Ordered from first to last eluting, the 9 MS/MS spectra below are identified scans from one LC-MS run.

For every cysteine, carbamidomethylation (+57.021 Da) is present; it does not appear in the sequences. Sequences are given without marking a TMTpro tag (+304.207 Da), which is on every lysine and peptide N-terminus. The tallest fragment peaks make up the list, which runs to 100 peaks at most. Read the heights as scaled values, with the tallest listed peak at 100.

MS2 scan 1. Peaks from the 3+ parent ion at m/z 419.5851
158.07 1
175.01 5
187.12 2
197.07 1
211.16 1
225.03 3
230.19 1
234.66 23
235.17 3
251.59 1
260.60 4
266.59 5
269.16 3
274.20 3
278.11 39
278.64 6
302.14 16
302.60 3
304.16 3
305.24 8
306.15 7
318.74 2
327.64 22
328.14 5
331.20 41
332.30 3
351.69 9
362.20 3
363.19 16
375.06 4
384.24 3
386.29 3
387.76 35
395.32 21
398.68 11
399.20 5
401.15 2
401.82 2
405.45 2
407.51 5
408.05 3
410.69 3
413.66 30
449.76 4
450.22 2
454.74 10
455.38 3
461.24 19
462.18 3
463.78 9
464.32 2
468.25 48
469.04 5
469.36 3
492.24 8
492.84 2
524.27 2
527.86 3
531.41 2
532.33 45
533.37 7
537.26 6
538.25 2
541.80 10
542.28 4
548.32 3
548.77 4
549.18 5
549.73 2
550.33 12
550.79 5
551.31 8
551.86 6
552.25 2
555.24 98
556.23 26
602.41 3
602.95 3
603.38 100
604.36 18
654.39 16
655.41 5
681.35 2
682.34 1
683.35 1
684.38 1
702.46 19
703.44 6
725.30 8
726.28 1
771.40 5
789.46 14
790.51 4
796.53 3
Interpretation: GVAAVSHGVR
Match probability: 99%
Formula: C48[13C]7H94N16[15N]2O15
Monoisotopic mass: 1255.7322 Da
Stretches of unproven order: none
Fragment annotation: b4+ = 603.38, y5+ = 555.24, y4+ = 468.25, b3+ = 532.33, y3+ = 331.20, y5++ = 278.11, precursor-H2O+++ = 413.66, y5+ 13C = 556.23, y4++ = 234.66, y6++ = 327.64, b6++ = 395.32, b5+ = 702.46, b2+ = 461.24, b4+ 13C = 604.36, b4++ = 302.14, y6+ = 654.39, y7++ = 363.19, b6+ = 789.46, y8++ = 398.68, b7-H2O++ = 454.74, b9++ = 541.80, b5++ = 351.69, b7++ = 463.78, b8++ = 492.24, y7+ = 725.30, b3+ 13C = 533.37, b5+ 13C = 703.44, y1+ = 175.01, y6+ 13C = 655.41, b6+ 13C = 790.51, y2+ = 274.20, y8+ = 796.53, b2+ 13C = 462.18, b1+ = 362.20, y7+ 13C = 726.28

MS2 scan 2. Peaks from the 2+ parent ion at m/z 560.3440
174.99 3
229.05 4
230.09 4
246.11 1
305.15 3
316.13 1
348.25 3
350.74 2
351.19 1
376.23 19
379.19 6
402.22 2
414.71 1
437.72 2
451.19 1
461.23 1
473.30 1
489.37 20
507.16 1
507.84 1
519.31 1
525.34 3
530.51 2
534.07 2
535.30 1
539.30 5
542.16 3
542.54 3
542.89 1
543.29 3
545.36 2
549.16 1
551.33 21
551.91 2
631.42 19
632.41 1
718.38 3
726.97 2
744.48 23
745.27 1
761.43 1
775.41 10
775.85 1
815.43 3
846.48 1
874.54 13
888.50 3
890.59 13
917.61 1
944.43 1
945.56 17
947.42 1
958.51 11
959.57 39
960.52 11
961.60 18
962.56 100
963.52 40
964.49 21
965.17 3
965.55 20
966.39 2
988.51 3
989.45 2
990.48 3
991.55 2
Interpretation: AIAASGVAR
Match probability: 99%
Formula: C42[13C]7H87N13[15N]2O14
Monoisotopic mass: 1118.6732 Da
Stretches of unproven order: I2-S5
Fragment annotation: y8+ = 744.48, precursor-H2O++ = 551.33, b2+ or y5+ = 489.37, b1+ = 376.23, b4+ or y7+ = 631.42, b8+ = 945.56, b7+ = 874.54, b6+ = 775.41, y2-NH3+ = 229.05, y1+ = 174.99, b5+ = 718.38, a1+ = 348.25

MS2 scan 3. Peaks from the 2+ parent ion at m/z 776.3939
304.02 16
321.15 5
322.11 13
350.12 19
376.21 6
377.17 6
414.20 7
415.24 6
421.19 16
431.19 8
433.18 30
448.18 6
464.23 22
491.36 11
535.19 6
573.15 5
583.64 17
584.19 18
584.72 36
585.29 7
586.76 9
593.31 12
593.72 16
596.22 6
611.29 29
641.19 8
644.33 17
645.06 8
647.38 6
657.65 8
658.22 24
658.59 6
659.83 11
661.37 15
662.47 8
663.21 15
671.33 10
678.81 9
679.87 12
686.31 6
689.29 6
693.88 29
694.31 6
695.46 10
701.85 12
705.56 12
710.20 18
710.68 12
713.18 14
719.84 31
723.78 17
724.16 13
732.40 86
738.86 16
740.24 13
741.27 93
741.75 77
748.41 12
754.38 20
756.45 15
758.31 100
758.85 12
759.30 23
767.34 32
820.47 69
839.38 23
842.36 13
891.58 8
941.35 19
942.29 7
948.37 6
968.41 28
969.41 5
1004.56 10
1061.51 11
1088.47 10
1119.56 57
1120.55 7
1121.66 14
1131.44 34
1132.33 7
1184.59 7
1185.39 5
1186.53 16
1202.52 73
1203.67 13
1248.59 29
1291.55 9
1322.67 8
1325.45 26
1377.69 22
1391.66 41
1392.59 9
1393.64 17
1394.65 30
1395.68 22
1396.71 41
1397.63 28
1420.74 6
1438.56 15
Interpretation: GELTDALDEER
Match probability: 99%
Formula: C58[13C]7H107N15[15N]2O26
Monoisotopic mass: 1550.7749 Da
Stretches of unproven order: G1-E2, T4-D5
Fragment annotation: y6+ = 732.40, b5+ = 820.47, b8+ = 1119.56, precursor-H2O++ = 767.34, y3+ = 433.18, b9+ = 1248.59, b10+ = 1377.69, y5-NH3+ = 644.33, y2+ = 304.02, y5+ = 661.37, y9+ = 1061.51, b2+ = 491.36, b7+ = 1004.56, b6+ = 891.58, y5+ 13C = 662.47, b8+ 13C = 1120.55, y8+ = 948.37

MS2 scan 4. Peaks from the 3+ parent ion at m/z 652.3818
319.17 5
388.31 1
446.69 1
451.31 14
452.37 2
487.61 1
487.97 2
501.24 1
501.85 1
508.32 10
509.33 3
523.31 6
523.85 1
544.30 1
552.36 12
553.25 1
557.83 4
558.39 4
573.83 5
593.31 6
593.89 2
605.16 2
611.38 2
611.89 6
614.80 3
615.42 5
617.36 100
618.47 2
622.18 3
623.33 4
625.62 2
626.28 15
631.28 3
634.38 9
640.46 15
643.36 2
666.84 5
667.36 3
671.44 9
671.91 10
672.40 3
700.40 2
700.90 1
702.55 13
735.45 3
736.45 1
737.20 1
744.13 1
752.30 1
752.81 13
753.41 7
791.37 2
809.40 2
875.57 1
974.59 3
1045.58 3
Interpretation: ALATVDVATGEATK
Match probability: 90%
Formula: C73[13C]14H149N17[15N]4O28
Monoisotopic mass: 1954.1232 Da
Stretches of unproven order: A1-V7, G10-E11
Fragment annotation: y1+ = 451.31, b13++ = 752.81, b12++ = 702.55, y2+ = 552.36, b8++ = 523.31, b10-H2O++ = 593.31, b9++ = 573.83, b11++ = 666.84, y3+ = 623.33, b8+ = 1045.58, y4-NH3+ = 735.45, b7+ = 974.59, b7++ = 487.97, y1+ 13C = 452.37, y4-NH3+ 13C = 736.45, y2+ 13C = 553.25

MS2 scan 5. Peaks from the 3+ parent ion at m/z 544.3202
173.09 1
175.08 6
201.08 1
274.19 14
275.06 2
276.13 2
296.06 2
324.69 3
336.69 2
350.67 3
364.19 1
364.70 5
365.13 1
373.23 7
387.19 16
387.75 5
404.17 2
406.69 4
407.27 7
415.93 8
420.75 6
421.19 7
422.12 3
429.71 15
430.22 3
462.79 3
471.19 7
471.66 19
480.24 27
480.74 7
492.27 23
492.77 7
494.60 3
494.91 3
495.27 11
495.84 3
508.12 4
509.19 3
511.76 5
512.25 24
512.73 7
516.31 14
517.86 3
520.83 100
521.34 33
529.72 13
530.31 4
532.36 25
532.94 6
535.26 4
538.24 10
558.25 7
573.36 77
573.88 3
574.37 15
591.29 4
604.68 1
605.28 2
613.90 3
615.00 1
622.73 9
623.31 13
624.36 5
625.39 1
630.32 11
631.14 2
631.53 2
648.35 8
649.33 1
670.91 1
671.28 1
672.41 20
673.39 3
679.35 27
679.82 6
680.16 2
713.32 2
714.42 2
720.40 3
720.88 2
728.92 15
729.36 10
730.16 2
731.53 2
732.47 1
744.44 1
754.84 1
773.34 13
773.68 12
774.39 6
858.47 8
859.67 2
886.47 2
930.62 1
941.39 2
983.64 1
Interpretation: TANGPITVGELVR
Match probability: 99%
Formula: C65[13C]7H124N18[15N]2O22
Monoisotopic mass: 1629.9375 Da
Stretches of unproven order: T1-N3
Fragment annotation: y10++ = 520.83, y5+ = 573.36, b7++ = 480.24, b11++ = 679.35, y9++ = 492.27, y6+ = 672.41, y3+ or y7++ = 387.19, b6++ = 429.71, b12++ = 728.92, y4+ = 516.31, y2+ = 274.19, b8++ = 529.72, b10++ = 623.31, y7+ = 773.34, b4-H2O+ = 630.32, b4+ = 648.35, b6+ = 858.47, y1+ = 175.08, b3+ = 591.29, y6+ 13C = 673.39, y6++ = 336.69, y8+ = 886.47, b4-H2O+ 13C = 631.14, b6+ 13C = 859.67, b4+ 13C = 649.33, y9+ = 983.64

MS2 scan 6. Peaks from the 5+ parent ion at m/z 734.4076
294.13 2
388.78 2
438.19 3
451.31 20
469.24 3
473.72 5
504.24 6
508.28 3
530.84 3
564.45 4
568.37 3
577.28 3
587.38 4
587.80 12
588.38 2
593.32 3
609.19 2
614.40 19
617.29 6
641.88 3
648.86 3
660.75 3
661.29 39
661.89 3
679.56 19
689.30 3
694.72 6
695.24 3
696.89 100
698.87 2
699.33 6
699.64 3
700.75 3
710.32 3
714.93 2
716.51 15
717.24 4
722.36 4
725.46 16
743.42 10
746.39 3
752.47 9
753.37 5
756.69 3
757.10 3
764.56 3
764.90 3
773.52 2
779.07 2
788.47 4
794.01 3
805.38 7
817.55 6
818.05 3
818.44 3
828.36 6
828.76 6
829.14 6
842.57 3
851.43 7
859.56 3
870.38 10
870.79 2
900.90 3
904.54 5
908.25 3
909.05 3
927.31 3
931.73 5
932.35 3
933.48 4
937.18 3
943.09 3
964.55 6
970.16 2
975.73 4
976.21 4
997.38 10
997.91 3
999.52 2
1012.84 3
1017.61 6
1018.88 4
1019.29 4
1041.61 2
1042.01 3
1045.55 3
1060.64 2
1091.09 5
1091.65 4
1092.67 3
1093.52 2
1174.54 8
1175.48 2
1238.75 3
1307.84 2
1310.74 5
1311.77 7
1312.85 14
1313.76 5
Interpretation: VFQPVANPYVRPGAPLAVSQSGGTQVEYK
Match probability: 99%
Formula: C155[13C]14H265N39[15N]4O47
Monoisotopic mass: 3667.0019 Da
Stretches of unproven order: V1-Q3, P4-N7, P8-Y9, V10-Q25
Fragment annotation: b3-H2O+ or b9++ = 661.29, y1+ = 451.31, b3+ = 679.56, y2+ = 614.40, y3-H2O+ = 725.46, y22+++ = 870.38, y26+++ or b16-H2O++ = 997.38, y3+ = 743.42, y20++ = 1174.54, y4+ = 842.57, b7+ = 1060.64

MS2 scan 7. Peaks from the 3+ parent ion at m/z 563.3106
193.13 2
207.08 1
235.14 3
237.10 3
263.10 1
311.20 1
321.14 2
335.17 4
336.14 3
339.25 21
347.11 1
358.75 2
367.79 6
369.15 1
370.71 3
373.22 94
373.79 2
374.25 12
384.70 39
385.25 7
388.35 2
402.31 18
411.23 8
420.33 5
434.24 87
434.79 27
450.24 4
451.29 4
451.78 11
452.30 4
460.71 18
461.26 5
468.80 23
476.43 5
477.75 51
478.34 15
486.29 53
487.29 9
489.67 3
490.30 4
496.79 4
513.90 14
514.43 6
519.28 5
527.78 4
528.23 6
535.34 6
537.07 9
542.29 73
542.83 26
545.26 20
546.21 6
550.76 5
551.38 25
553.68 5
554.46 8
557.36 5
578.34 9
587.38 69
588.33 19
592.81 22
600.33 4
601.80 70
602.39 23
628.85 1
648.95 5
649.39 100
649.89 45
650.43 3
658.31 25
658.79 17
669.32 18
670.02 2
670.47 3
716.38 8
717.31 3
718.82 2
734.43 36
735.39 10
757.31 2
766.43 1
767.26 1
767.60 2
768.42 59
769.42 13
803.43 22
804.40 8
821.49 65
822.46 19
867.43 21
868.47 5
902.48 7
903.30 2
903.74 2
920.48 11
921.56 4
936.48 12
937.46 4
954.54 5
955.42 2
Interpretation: FGCVVSFTLPTR
Match probability: 99%
Formula: C71[13C]7H123N17[15N]2O20S
Monoisotopic mass: 1686.9088 Da
Stretches of unproven order: G2-C3, P10-R12
Fragment annotation: b9-H2O++ = 649.39, y3+ = 373.22, b7-H2O++ = 542.29, b8++ = 601.80, y5+ = 587.38, y7+ = 821.49, b4+ = 768.42, y4+ = 486.29, b6++ = 477.75, y6+ = 734.43, b7++ = 551.38, b9++ = 658.31, b6-H2O++ = 468.80, y7-H2O+ = 803.43, b8-H2O++ = 592.81, b5+ = 867.43, y5+ 13C = 588.33, y7+ 13C = 822.46, y8++ = 460.71, b3+ = 669.32, y7-H2O++ = 402.31, b4+ 13C = 769.42, b6-H2O+ = 936.48, y8+ = 920.48, y8-H2O++ = 451.78, y6+ 13C = 735.39, y4+ 13C = 487.29, y7++ = 411.23, y6-H2O+ = 716.38, y8-H2O+ = 902.48, y6++ = 367.79, b5+ 13C = 868.47, b6+ = 954.54, y8+ 13C = 921.56, b1+ = 452.30, b6-H2O+ 13C = 937.46, y6-H2O+ 13C = 717.31, y8-H2O+ 13C = 903.30, b6+ 13C = 955.42

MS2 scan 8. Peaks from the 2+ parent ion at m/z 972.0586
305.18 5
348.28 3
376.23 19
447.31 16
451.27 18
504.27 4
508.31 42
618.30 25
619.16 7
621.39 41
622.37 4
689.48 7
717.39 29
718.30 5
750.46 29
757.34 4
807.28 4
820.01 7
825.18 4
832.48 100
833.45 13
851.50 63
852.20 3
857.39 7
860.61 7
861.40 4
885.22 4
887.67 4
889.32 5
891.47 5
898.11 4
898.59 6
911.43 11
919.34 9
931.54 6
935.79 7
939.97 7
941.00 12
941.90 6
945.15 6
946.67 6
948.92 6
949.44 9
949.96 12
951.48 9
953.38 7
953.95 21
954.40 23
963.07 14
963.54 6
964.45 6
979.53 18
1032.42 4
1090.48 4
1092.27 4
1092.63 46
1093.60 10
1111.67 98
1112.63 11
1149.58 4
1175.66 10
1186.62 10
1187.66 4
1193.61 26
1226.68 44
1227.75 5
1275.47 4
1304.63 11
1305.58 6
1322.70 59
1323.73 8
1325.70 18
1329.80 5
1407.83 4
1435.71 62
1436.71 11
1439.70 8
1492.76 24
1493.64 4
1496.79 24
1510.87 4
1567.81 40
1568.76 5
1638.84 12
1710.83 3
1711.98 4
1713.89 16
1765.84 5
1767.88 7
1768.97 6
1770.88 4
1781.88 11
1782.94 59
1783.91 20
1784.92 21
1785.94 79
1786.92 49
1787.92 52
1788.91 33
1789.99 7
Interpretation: AAGNVDFLTELGK
Match probability: 99%
Formula: C75[13C]14H145N17[15N]4O26
Monoisotopic mass: 1942.1021 Da
Stretches of unproven order: none
Fragment annotation: b6+ = 832.48, y7+ = 1111.67, y5+ = 851.50, b11+ = 1435.71, b10+ = 1322.70, b8+ = 1092.63, y8+ = 1226.68, y2+ = 508.31, y3+ = 621.39, y12+ = 1567.81, b5+ = 717.39, y4+ = 750.46, b9+ = 1193.61, b4+ = 618.30, b12+ = 1492.76, y11+ = 1496.79, b1+ = 376.23, b7+ = 979.53, y1+ = 451.27, y9+ = 1325.70, b2+ = 447.31, precursor-H2O++ = 963.07, b11+ 13C = 1436.71, y7+ 13C = 1112.63, b10-H2O+ = 1304.63, b9-H2O+ = 1175.66, a7+ = 951.48, b10+ 13C = 1323.73, y10+ = 1439.70, b4+ 13C = 619.16, a5+ = 689.48, y6-H2O+ = 946.67, b5+ 13C = 718.30, y8+ 13C = 1227.75, y12+ 13C = 1568.76, b3+ = 504.27, b12+ 13C = 1493.64, a11+ = 1407.83, y3+ 13C = 622.37, a1+ = 348.28

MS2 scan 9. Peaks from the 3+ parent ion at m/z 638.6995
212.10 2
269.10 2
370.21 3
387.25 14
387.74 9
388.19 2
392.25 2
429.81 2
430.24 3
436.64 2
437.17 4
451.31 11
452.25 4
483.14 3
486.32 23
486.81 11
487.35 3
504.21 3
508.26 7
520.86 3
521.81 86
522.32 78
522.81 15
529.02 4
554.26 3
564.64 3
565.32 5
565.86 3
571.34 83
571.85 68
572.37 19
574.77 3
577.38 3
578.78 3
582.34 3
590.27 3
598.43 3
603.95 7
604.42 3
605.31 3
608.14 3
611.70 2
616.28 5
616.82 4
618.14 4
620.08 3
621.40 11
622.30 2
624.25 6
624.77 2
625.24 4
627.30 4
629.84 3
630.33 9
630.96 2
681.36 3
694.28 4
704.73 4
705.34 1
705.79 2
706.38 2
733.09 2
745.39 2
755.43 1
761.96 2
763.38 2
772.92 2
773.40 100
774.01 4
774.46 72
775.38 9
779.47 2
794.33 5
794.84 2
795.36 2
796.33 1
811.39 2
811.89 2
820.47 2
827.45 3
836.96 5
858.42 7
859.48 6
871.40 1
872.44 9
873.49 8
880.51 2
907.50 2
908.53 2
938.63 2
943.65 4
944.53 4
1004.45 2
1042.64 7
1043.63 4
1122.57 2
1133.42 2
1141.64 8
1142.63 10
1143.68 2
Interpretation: LPDLDLAVPATDLTR
Match probability: 99%
Formula: C79[13C]7H145N19[15N]2O27
Monoisotopic mass: 1913.0794 Da
Stretches of unproven order: L1-D3, L4-D5, L6-A7, P9-T11, D12-R15
Fragment annotation: y7+ = 773.40, b7++ = 521.81, b8++ = 571.34, y4-H2O+ or b6++ = 486.32, y7++ = 387.25, y8+ = 872.44, b3+ = 630.33, b8+ = 1141.64, b5+ = 858.42, b7+ = 1042.64, b7+ 13C = 1043.63, y4+ = 504.21

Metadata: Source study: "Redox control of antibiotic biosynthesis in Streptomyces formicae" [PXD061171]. Species sampled: Streptomyces formicae. Sample conditions: material: whole-cell biomass; medium: SFM agar; time: 5 days growth. Protease for the digest: trypsin. Mass spectrometer: Orbitrap Eclipse. Fragmentation method: CID. Expect fragment mass errors of up to 0.5 m/z.